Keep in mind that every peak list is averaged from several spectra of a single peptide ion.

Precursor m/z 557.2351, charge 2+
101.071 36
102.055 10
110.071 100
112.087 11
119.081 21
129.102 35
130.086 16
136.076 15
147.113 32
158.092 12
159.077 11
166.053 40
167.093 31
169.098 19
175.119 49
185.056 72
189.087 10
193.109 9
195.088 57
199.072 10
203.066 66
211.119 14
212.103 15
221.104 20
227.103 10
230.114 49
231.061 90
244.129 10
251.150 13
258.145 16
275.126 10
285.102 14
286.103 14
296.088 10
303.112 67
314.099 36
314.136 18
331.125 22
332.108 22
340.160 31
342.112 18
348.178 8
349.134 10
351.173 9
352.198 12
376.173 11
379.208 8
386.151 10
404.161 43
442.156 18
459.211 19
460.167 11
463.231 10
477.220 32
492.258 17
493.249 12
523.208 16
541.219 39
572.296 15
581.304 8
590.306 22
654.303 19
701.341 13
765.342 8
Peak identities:
| m/z | ion |
|---|---|
| 166.05 | y1 +M[Oxidation] |
| 303.11 | y2 +H |
| 404.16 | y3 +T |
| 541.22 | y4 +H |
| 654.30 | y5 +I |
| 231.06 | b2 +DD |
| 332.11 | b3 +T |
| 460.17 | b4 +Q |
| 102.06 | y1-CH4SO |
| 285.10 | y2-H2O |
| 340.16 | y3-CH4SO |
| 386.15 | y3-H2O |
| 477.22 | y4-CH4SO |
| 523.21 | y4-H2O |
| 590.31 | y5-CH4SO |
| 765.34 | y6-NH3 |
| 314.10 | b3-H2O |
| 442.16 | b4-H2O |
| 203.07 | a2 |
| 352.20 | internal IHT |
| 376.17 | internal HTH |
| 379.21 | internal QIH |
| 101.07 | imm(Q) |
| 110.07 | imm(H) |
Leading candidate: DDTQIHTHM[Oxidation]
Confidence: confident, 99%
PTMs: oxidation on M9 | Chemical formula: C44H68N14O18S | Calculated monoisotopic mass: 1112.4557 Da | Backbone bonds with an ion: 7 of 8 | From protein: 5-methyltetrahydropteroyltriglutamate--homocysteine methyltransferase (metE, P25665) | Position in protein: 634-642 | Order taken from the database: none

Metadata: Sample species: Escherichia coli. Fragmentation = HCD.